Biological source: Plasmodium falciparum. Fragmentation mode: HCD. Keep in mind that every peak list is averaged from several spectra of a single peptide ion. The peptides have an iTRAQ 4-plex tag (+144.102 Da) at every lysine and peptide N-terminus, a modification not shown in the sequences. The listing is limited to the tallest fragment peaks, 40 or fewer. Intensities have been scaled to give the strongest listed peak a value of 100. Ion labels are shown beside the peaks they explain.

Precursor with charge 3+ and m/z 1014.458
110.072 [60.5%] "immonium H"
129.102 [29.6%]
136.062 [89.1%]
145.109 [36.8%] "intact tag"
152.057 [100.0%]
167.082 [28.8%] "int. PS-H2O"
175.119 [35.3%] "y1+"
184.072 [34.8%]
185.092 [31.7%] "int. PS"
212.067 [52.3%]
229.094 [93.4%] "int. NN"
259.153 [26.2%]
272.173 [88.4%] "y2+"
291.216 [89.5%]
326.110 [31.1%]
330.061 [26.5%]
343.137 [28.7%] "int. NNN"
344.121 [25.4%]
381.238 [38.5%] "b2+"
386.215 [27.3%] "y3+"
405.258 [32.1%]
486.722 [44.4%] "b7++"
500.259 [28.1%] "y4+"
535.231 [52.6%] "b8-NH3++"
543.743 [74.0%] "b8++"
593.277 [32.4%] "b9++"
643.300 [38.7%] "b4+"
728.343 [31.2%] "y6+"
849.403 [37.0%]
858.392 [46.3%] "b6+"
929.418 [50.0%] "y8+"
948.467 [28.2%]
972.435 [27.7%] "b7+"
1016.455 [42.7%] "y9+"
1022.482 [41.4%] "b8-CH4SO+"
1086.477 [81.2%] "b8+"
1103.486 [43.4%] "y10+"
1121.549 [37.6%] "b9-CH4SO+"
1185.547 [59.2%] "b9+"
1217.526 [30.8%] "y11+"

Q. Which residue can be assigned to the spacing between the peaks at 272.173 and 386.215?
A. Taking the difference yields 114.042, in agreement with asparagine (N), residue mass 114.043.

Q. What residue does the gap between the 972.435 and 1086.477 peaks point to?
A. Observed difference: 114.042. Matching residue: asparagine (N). Residue mass: 114.043.

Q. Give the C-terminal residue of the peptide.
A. R (arginine).

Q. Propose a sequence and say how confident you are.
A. HVM(ox)DTNNNVPSINNNNSSSNNNNNPR
Confidence in the match: 99%

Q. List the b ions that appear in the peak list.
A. b2, b4, b6, b7, b8 and b9.

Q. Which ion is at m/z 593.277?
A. The ion observed at m/z 593.277 is b9++. It represents the first 9 residues (HVMDTNNNV), charge 2+.

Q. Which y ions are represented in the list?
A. y1, y2, y3, y4, y6, y8, y9, y10 and y11.